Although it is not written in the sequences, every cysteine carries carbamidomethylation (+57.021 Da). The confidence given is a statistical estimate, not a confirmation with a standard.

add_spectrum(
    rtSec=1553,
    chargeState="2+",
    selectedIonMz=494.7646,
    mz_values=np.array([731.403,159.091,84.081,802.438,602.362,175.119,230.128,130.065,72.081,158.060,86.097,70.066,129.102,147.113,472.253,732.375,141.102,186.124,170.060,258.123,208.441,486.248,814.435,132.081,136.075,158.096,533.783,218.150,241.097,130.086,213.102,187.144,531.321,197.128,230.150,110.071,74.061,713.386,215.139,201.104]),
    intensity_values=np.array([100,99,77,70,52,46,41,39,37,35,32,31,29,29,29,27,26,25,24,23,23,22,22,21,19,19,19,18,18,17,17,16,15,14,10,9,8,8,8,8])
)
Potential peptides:
1. WAEAEVKR [99%]
Backbone bonds with an ion: 5 of 7
Protein's organism: Amycolatopsis mediterranei
Measured neutral mass: 987.515 Da
Order not fixed by the main ion series: E5-K7
Peak annotations: 175.119 = y1, 531.321 = y4, 602.362 = y5, 731.403 = y6, 802.438 = y7, 258.123 = b2, 713.386 = y6-H2O, 230.128 = a2, 486.248 = precursor-NH3^2, 72.081 = immonium V, 84.081 = immonium K-NH3, 159.091 = immonium W

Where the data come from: Organism(s): Amycolatopsis mediterranei S699. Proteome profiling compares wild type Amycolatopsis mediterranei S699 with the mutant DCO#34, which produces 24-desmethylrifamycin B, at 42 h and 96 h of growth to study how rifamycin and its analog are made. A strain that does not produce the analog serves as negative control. Experimental condition: material: cells. Enzyme used for proteolysis: trypsin. Spectra from Q Exactive.